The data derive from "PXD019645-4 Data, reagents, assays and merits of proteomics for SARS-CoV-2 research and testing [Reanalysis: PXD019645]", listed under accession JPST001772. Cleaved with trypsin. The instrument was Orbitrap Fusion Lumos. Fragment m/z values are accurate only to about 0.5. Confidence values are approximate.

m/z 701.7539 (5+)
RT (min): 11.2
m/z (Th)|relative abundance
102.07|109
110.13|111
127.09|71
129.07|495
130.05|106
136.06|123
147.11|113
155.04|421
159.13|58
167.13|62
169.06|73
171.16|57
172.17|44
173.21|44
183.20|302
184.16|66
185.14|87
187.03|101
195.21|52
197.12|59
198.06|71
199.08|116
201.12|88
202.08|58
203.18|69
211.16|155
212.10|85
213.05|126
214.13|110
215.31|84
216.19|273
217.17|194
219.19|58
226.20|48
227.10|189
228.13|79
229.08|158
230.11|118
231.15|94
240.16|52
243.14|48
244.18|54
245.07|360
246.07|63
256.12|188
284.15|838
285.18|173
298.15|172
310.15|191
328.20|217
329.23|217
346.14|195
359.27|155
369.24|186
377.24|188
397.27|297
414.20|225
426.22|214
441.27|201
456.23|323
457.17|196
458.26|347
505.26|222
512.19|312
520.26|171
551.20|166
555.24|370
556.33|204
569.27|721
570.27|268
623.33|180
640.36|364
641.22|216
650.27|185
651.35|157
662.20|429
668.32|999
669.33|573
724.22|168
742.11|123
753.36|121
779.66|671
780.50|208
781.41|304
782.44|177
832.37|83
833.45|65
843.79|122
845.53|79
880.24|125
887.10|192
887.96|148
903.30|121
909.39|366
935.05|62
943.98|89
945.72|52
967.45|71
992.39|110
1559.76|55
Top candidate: LPETQVLPGEIDETPLSKPGHDLASMEDKTEK
Match probability: 90%
Runners-up: none close
Mods: none
Formula: C151H246N38O55S
Theoretical neutral mass: 3503.7341 Da
Precursor mass error: -0.3 ppm
Matched intensity: 34%
Bonds covered: 12 of 31
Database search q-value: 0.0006
Observed mass: 3503.733 Da
Stretches of unproven order: L1-P2, E3-T4, P8-T14, P15-L16, S17-A24, M26-D28, T30-E31
Peak annotations: 668.32 [b6]; 569.27 [b5]; 779.66 [y14++ or b22-H2O+++]; 669.33 [b6 M+1]; 129.07 [y1-H2O]; 781.41 [b7]; 183.20 [a2]; 570.27 [b5 M+1]; 505.26 [y4]; 441.27 [b4]; 887.10 [y16++]; 377.24 [y3]; 650.27 [b6-H2O]; 782.44 [b7 M+1]; 551.20 [b5-H2O]; 211.16 [b2]; 880.24 [y7]; 147.11 [y1]; 110.13 [immonium H]; 992.39 [y18++]; 967.45 [y8]